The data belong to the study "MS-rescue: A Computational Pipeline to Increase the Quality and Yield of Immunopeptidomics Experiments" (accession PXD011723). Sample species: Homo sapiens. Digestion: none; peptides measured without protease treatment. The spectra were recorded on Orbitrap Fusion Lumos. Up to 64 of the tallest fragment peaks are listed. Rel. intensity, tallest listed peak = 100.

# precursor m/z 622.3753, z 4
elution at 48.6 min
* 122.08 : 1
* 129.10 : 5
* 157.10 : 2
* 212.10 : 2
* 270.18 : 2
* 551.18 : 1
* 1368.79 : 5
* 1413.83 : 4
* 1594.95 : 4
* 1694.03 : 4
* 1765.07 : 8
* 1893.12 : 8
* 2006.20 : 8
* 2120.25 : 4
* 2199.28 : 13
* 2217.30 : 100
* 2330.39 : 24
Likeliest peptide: GVLPNIQAVLLPKKTESHKAKSK
Assignment confidence: 90%
Mods: none
Molecular formula: C112H196N32O31
Monoisotopic mass: 2485.4744 Da
Error: -0.9 ppm
Matched intensity: 97%
Cleavages seen: 9 of 22
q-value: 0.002
Source protein: Histone H2A type 2-C (H2AC20, Q16777)
Neutral mass: 2485.472 Da
Order not shown by the fragments: G1-V2, P12-K23
Assigned peaks:
129.10 → a2
157.10 → b2
212.10 → int PN
270.18 → b3
1368.79 → y12
1594.95 → y14
1694.03 → y15
1765.07 → y16
1893.12 → y17
2006.20 → y18
2120.25 → y19
2199.28 → y20-18
2217.30 → y20
2330.39 → y21